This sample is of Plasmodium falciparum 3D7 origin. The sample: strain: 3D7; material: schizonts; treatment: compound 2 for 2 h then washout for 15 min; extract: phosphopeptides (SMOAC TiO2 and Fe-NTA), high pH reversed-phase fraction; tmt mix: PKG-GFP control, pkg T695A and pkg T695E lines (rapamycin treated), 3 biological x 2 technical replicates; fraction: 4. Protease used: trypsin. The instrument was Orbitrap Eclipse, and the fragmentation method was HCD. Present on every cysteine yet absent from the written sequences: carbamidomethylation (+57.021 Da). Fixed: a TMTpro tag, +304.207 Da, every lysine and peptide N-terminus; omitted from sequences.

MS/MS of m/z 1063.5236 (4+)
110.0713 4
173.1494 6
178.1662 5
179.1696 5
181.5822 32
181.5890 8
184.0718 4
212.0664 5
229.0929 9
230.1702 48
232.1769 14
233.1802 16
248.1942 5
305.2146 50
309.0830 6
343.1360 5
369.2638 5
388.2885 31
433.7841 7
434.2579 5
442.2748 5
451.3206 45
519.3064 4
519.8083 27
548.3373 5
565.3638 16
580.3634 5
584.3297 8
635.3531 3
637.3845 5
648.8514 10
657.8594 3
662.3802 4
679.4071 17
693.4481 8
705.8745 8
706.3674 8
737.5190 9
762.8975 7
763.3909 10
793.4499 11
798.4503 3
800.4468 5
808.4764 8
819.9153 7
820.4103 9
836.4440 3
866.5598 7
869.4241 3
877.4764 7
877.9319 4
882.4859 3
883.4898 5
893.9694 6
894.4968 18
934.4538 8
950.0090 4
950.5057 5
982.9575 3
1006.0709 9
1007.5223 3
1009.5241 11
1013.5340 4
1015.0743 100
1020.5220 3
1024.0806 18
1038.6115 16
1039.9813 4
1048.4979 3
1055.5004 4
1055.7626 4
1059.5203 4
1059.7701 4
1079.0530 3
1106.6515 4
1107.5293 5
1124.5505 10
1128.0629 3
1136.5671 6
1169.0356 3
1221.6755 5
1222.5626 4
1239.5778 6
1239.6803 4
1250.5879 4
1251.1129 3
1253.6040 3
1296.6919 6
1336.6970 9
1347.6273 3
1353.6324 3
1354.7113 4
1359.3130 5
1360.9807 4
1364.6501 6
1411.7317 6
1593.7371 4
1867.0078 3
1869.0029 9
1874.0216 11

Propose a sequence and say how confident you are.
KEGDEENNNNNNNEEINKDDDTNNNK
Chance of being right: 99%

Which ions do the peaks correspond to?
305.2146 [tag ion], 343.1360 [internal-NNN], 369.2638 [b1²⁺], 433.7841 [b2²⁺], 451.3206 [y1], 519.8083 [b4²⁺], 548.3373 [y2-NH3], 565.3638 [y2], 584.3297 [b5²⁺], 648.8514 [b6²⁺], 662.3802 [y3-NH3], 679.4071 [y3], 705.8745 [b7²⁺], 737.5190 [b1], 762.8975 [b8²⁺], 793.4499 [y4], 819.9153 [b9²⁺], 820.4103 [b9²⁺ 13C], 836.4440 [y9²⁺], 866.5598 [b2], 877.4764 [y5-NH3], 894.4968 [y5], 950.0090 [y11²⁺], 950.5057 [y11²⁺ 13C], 1009.5241 [y6], 1038.6115 [b4], 1079.0530 [y13²⁺], 1107.5293 [y7-NH3], 1124.5505 [y7], 1222.5626 [y8-NH3], 1239.5778 [y8], 1296.6919 [b6]